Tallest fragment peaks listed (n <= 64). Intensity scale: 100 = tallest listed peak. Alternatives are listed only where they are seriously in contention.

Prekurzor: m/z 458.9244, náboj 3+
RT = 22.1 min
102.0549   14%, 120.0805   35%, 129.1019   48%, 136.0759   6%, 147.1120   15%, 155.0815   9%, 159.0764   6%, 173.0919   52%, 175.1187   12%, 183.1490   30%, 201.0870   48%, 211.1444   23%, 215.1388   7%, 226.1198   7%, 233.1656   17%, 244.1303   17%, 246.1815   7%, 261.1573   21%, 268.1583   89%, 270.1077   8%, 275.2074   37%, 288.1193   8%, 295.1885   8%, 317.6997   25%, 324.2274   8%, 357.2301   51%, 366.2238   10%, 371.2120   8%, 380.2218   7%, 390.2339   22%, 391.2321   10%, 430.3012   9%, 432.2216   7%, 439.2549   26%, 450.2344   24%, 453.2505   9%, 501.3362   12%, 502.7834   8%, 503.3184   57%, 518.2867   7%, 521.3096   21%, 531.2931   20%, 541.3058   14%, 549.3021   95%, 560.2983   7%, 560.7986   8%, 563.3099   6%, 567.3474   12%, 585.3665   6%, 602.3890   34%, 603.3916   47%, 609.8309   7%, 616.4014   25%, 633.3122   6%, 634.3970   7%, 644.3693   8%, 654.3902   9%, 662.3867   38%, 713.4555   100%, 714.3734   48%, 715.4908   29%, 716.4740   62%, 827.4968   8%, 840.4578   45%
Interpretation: VRDIGLADFGRR
Confidence: 0.99
Mods: none
Molecular formula: C59H99N21O17
Calculated monoisotopic mass: 1373.7528 Da
Precursor error: -1.0 ppm
Explained intensity: 17%
Cleavages seen: 6 of 11
Source protein: Adenosylhomocysteinase (ahcY, B2UR10)
Organism: Akkermansia muciniphila
Measured neutral mass: 1373.751 Da
Assignments: 175.12: y1, 268.16: y4^2, 502.78: y9^2, 560.30: y10^2, 541.31: b5, 654.39: b6, 840.46: b8, 371.21: y3-17, 518.29: y4-17, 633.31: y5-17, 120.08: b2-17^2, 453.25: precursor-17^3, 560.80: y10^2 iso1
Likely interfering peptide: GTKYVIPIIDKK (3+, m/z 458.95): 147.11: y1, 159.08: b2, 275.21: y2, 390.23: y3, 450.23: b4, 503.32: y4, 549.30: b5, 616.40: y5, 662.39: b6, 713.46: y6

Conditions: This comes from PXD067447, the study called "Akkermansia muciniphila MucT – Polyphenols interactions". organism=Akkermansia muciniphila ATCC BAA-835. Recorded for this sample: strain: MucT (ATCC BAA-835); material: cells; medium: basal medium; treatment: vehicle control; time: 21 h. For digestion, trypsin was used. Fragmentation was carried out by HCD, with Orbitrap Exploris 480 as the instrument.